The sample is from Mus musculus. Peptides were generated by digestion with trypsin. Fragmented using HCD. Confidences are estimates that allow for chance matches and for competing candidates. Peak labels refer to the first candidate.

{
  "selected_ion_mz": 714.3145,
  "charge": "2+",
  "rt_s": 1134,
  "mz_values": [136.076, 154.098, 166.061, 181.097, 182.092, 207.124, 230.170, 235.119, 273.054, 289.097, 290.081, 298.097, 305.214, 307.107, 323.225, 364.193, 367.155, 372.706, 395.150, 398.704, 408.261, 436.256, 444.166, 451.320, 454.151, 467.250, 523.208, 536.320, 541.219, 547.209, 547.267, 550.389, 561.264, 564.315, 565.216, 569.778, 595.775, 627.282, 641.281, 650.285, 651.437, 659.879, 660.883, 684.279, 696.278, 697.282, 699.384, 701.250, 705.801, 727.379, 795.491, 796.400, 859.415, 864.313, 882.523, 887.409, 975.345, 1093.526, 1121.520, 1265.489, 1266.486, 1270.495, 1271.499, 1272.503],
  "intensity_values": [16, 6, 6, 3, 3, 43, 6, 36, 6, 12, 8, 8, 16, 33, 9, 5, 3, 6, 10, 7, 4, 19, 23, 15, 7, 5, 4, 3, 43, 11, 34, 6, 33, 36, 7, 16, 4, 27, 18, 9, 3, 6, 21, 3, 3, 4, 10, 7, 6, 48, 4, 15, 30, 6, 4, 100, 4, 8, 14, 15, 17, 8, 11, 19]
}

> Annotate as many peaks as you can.
307.107: y2, 444.166: y3, 541.219: y4, 701.250: y5, 864.313: y6, 436.256: b1, 564.315: b2, 727.379: b3, 887.409: b4, 1121.520: b6, 561.264: b6^2, 641.281: b7^2, 289.097: y2-H2O, 290.081: y2-NH3, 523.208: y4-H2O, 975.345: y7-NH3, 408.261: a1, 536.320: a2, 699.384: a3, 859.415: a4, 1093.526: a6, 705.801: precursor-NH3^2, 207.124: PH-CO internal, 235.119: PH internal, 298.097: HC[+57.0215] internal, 395.150: C[+57.0215]PH internal, 136.076: Y immonium, 305.214: cleaved tag

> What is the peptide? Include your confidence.
[+304.2071]-MQYC[+57.0215]PHC[+57.0215]Q
ID confidence: almost certain

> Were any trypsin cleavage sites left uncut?
No site was missed.

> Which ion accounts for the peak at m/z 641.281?
The identity of the m/z 641.281 peak is b7^2: the first 7 residues (MQYCPHC), charge 2+.

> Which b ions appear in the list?
b1, b2, b3, b4, b6 and b7.

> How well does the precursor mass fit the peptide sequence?
theoretical_mz=714.3131; error=+2.0 ppm.